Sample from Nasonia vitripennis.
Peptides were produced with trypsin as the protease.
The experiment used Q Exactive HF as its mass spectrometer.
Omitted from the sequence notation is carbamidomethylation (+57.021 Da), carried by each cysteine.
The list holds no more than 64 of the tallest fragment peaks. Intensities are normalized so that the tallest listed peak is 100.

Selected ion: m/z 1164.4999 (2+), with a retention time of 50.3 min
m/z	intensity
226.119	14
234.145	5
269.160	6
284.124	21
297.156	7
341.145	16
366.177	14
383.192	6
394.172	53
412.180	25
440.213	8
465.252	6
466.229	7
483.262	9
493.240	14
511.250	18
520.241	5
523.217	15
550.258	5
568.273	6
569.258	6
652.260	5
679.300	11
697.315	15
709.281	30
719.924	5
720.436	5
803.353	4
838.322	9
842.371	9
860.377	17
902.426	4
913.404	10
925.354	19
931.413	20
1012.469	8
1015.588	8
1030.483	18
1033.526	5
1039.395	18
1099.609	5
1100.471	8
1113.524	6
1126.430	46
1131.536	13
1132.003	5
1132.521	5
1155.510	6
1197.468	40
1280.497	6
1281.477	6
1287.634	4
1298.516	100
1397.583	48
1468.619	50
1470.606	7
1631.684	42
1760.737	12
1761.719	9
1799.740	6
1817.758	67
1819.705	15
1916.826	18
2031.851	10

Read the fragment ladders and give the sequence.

Neutral mass 2326.985 Da (precursor m/z 1164.4999, 2+).

y ladder from the C-terminus, baseline water + proton = 19.018:
y2 234.145: +215.127 = possibly K + S (order not shown)
y3 394.172: +160.027 = C(+57.02)
y4 523.217: +129.045 = E
y5 652.260: +129.043 = E
y6 709.281: +57.021 = G
y7 838.322: +129.041 = E
y8 925.354: +87.032 = S
y9 1039.395: +114.041 = N
y10 1126.430: +87.035 = S
y11 1197.468: +71.038 = A
y12 1298.516: +101.048 = T
y13 1397.583: +99.067 = V
y14 1468.619: +71.036 = A
y15 1631.684: +163.065 = Y
y16 1760.737: +129.053 = E
y17 1817.758: +57.021 = G
y18 1916.826: +99.068 = V
y19 2031.851: +115.025 = D
From the last y ion to the whole peptide (MH+): 296.14 = an unassigned stretch

b series from the N-terminal end, starting value H+ (1.007):
b? 226.119: +225.112 = possibly P + Q (order not shown)
b? 297.156: +71.037 = A
b? 412.180: +115.024 = D
b? 511.250: +99.070 = V
b? 568.273: +57.023 = G
b? 697.315: +129.042 = E
b? 860.377: +163.062 = Y
b? 931.413: +71.036 = A
b? 1030.483: +99.070 = V
b? 1131.536: +101.053 = T

Combined: [225.112]ADVGEYAVTASNSEGEEC[215.127]. These steps give only the mass of each gap.

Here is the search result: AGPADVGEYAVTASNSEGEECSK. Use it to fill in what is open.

- AGP: calculated 225.111, observed 225.112
- SK: calculated 215.127, observed 215.127
The whole peptide comes to 2326.986 Da, against 2326.985 measured.

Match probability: 0.99
Matched peaks: 234.145 = y2 +SK, 394.172 = y3 +C, 523.217 = y4 +E, 652.260 = y5 +E, 709.281 = y6 +G, 838.322 = y7 +E, 925.354 = y8 +S, 1039.395 = y9 +N, 1126.430 = y10 +S, 1197.468 = y11 +A, 1298.516 = y12 +T, 1397.583 = y13 +V, 1468.619 = y14 +A, 1631.684 = y15 +Y, 1760.737 = y16 +E, 1817.758 = y17 +G, 1916.826 = y18 +V, 2031.851 = y19 +D, 1100.471 = y21²⁺ +PA, 226.119 = b3 +AGP, 297.156 = b4 +A, 412.180 = b5 +D, 511.250 = b6 +V, 568.273 = b7 +G, 697.315 = b8 +E, 860.377 = b9 +Y, 931.413 = b10 +A, 1030.483 = b11 +V, 1131.536 = b12 +T, 1280.497 = y12-H2O, 1281.477 = y12-NH3, 1799.740 = y17-H2O, 493.240 = b6-H2O, 550.258 = b7-H2O, 679.300 = b8-H2O, 842.371 = b9-H2O, 913.404 = b10-H2O, 1012.469 = b11-H2O, 1113.524 = b12-H2O, 269.160 = a4, 284.124 = internal-PAD, 341.145 = internal-GPAD, 383.192 = internal-PADV, 440.213 = internal-PADVG, 569.258 = internal-PADVGE